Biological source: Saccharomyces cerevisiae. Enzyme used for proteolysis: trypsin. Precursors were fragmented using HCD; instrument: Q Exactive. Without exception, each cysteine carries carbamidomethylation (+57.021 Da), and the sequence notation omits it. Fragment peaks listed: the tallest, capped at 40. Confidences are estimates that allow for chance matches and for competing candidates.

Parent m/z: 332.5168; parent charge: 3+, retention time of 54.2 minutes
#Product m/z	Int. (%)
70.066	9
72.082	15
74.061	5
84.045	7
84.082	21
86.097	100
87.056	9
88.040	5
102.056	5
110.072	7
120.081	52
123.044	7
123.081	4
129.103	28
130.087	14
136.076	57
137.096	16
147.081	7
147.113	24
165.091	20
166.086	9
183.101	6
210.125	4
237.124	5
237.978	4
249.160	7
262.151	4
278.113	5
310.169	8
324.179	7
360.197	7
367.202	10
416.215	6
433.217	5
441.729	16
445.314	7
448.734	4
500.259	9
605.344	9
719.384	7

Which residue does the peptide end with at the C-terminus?
Lysine, written K.

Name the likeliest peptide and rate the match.
LYNCIGKK (99%)

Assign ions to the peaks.
  74.061 y1++
  84.082 K-NH3 immonium
  86.097 L/I immonium
  87.056 N immonium
  129.103 y1-H2O
  130.087 y1-NH3
  136.076 Y immonium
  147.113 y1
  249.160 a2
  278.113 internal-YN
  360.197 y6++
  416.215 b7-H2O++
  433.217 y7-NH3++
  441.729 y7++
  445.314 y4
  605.344 y5
  719.384 y6

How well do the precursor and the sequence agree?
The computed m/z is 332.5163; the error is therefore +1.6 ppm.

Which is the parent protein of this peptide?
Bud site selection protein 22 (BUD22, Q04347), residues 39 to 46.